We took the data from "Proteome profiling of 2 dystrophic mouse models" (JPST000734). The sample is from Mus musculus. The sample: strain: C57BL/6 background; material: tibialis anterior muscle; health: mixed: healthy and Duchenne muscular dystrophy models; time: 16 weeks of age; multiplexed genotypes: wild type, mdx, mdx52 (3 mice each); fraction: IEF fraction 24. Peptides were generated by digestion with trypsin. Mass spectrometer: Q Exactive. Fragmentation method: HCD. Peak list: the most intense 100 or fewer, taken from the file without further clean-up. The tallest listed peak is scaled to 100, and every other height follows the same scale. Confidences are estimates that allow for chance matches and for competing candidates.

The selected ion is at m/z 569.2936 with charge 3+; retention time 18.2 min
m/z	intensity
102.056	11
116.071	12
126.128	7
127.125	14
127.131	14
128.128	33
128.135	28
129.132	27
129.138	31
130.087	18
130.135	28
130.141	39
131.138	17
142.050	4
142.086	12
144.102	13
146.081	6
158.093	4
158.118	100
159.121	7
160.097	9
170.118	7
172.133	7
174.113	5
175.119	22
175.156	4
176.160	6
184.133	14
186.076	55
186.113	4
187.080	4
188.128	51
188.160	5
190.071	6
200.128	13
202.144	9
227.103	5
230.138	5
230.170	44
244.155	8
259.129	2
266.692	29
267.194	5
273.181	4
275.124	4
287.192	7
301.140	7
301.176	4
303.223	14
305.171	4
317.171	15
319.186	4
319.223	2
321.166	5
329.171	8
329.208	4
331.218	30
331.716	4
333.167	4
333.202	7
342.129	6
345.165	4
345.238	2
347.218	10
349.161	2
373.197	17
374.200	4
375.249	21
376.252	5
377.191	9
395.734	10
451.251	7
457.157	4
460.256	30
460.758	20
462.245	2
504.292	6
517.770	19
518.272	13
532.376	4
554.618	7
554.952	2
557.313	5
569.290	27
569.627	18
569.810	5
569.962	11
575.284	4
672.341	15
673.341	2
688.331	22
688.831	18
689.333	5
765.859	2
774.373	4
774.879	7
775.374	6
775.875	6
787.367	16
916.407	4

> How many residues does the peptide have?
Residue count: 10.

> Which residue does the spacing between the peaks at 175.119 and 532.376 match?
The difference is 357.257, which corresponds to lysine (K) with a TMT 6/10/11-plex tag, residue mass 357.258.

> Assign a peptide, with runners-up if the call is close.
[+229.1629]-TPEDDEEEK[+229.1629]R [confident]

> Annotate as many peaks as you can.
immonium E	102.056
reporter	126.128
reporter	127.125
reporter	127.131
reporter	128.128
reporter	128.135
reporter	129.132
reporter	129.138
reporter	130.135
reporter	130.141
reporter	131.138
y1-NH3+	158.093
y1+	175.119
whole tag	230.170
y2++	266.692
y2++ isotope	267.194
a1+	303.223
b1+	331.218
PED internal	342.129
y4++	395.734
y5-H2O++	451.251
PEDD internal	457.157
y5++	460.256
y5++ isotope	460.758
y6++	517.770
y6++ isotope	518.272
y2+	532.376
b3+	557.313
parent+++	569.290
parent+++ isotope	569.627
parent+++ 2nd isotope	569.962
y7++	575.284
b4+	672.341
b4+ isotope	673.341
y9++	688.331
y9++ isotope	688.831
y9++ 2nd isotope	689.333
b5+	787.367
b6+	916.407

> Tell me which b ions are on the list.
b1, b3, b4, b5 and b6.